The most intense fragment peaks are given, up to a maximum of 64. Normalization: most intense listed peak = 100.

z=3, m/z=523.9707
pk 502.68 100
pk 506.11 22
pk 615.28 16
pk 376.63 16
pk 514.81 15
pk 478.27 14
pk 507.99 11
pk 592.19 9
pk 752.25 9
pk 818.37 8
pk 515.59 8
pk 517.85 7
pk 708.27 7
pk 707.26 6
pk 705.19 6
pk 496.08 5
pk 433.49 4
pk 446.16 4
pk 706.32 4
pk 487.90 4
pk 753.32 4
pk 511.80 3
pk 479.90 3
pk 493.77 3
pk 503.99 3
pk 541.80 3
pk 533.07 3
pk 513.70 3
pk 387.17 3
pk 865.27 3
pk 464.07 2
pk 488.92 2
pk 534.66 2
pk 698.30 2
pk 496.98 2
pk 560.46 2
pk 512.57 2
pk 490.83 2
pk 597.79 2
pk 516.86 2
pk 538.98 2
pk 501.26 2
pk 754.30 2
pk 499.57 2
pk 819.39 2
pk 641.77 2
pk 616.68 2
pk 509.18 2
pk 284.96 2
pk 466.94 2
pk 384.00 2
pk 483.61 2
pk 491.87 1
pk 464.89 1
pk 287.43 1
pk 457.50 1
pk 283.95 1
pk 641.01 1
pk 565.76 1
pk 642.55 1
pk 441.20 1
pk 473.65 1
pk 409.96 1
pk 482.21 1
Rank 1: [TMT6plex]-M[Oxidation]NTLLHLDVIR
Certainty: very high
Not ruled out: -
Calculated monoisotopic mass: 1568.8911 Da | Precursor error: -0.6 ppm | Share of listed intensity explained: 25% | Backbone bonds with an ion: 6 of 10 | Protein: U3 small nucleolar RNA-associated protein 21 (UTP21, Q06078) | Location: 731-741 | Protein's organism: Saccharomyces cerevisiae | Observed mass: 1568.890 Da
Annotated peaks:
- y3, 387.17
- y5, 615.28
- y6, 752.25
- y6++, 376.63
- b4, 705.19
- b5, 818.37
- b6++, 478.27
- b7++, 534.66
- b10++, 698.30
- b3 or b8++, 592.19
- y6 13C, 753.32
- b5 13C, 819.39

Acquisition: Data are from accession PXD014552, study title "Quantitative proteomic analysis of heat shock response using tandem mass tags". In terms of species, the sample is from Saccharomyces cerevisiae. Fragment m/z values are accurate only to about 0.5.